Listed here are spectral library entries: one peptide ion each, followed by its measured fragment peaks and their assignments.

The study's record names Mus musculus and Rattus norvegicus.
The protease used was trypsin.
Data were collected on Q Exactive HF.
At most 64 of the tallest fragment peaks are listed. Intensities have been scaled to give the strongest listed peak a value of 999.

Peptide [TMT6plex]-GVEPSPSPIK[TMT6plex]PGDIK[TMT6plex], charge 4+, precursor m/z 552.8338
110.071 119
120.080 106
136.075 65
157.096 121 internal PS-CO
167.080 69 internal PS-H2O
175.118 115
183.148 82
185.091 107 internal PS
186.152 46
188.158 68
213.086 62
230.169 999 cleaved tag
270.107 52 internal PGD
284.702 49
287.190 190 b_1
288.201 47
311.198 189
313.242 44
325.195 56
331.215 46
358.263 223 a_2
376.273 362 y_1
379.731 51 y_5²⁺
386.258 384 b_2
441.299 44
442.620 69 y_8³⁺
443.246 72
447.310 207
469.293 71
485.789 49
487.305 150 a_3
489.357 169 y_2
499.340 49
515.299 613 b_3
530.977 184
531.311 276
544.328 60
549.373 173
558.361 126 y_6²⁺
560.393 172
568.398 124 internal PIK[TMT6plex]
584.891 106
605.394 58
612.353 57 b_4
614.901 50 y_7²⁺
637.367 52
643.430 94
659.460 68
661.404 46 y_4
663.427 365 y_8²⁺
671.388 149 a_5
673.366 51
673.407 51
674.355 50
675.847 58
681.373 141 b_5-H2O
682.951 120
699.383 301 b_5
706.942 103 y_9²⁺
711.936 42
712.439 45
755.469 95 y_10²⁺
755.971 125 y_10²⁺ isotope
758.456 356 y_5
Match probability: 99%

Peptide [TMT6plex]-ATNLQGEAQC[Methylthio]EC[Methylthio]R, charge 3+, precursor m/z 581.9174
110.071 60
112.086 53 Imm-R-NH3
115.086 75
120.080 50
141.065 68
147.112 115
158.091 123 y_1-NH3
159.076 51 internal GE-CO
159.091 216
175.118 236 y_1
184.117 55
187.070 96 internal GE
188.159 87
200.102 53 internal AQ
226.117 62
230.169 730 cleaved tag
255.172 137
273.211 110 a_1
292.682 62
301.205 291 b_1
315.257 67
324.114 155 y_2
336.761 52
343.252 75
350.758 50
355.159 69
358.226 62
367.227 82
374.257 85 a_2
376.273 127
384.242 76 b_2-H2O
400.293 55
402.252 313 b_2
424.248 204
453.156 54 y_3
464.812 104
488.300 128 a_3
494.331 51
498.285 59 b_3-H2O
500.279 94
508.328 75
508.830 80
509.335 83
516.295 999 b_3
537.332 204
551.375 58
564.279 62
564.871 115
565.373 160
601.386 102 a_4
602.153 164 y_4
615.305 74
629.378 284 b_4
677.927 66
679.303 75
730.209 92 y_5
741.948 61
742.450 91
757.436 92 b_5
801.246 192 y_6
880.471 64
987.309 304 y_8
1004.575 61
1005.575 67
Match probability: 99%

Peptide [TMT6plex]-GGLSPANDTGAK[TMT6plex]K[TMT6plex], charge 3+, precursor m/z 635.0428
110.071 160
120.080 31
136.075 91
169.096 23
175.118 94
186.087 22
186.152 28
188.159 100
198.075 45
227.066 27
229.164 29
230.169 704 cleaved tag
287.190 115 b_1
316.216 37 a_2
344.211 103 b_2
344.248 43
376.274 142 y_1
398.163 31 internal PAND
429.300 107 a_3
447.308 43
457.295 108 b_3
475.325 34
481.321 33
481.821 241 y_5²⁺
526.315 35 b_4-H2O
544.326 157 b_4
593.814 35
601.876 128
602.377 999
603.815 98
620.701 53
629.039 51 parent-H2O³⁺
680.399 40 y_9²⁺
680.901 41 y_9²⁺ isotope
760.123 37
783.821 36
837.482 41
872.998 113
873.495 280
941.483 135 b_8
Match probability: 98%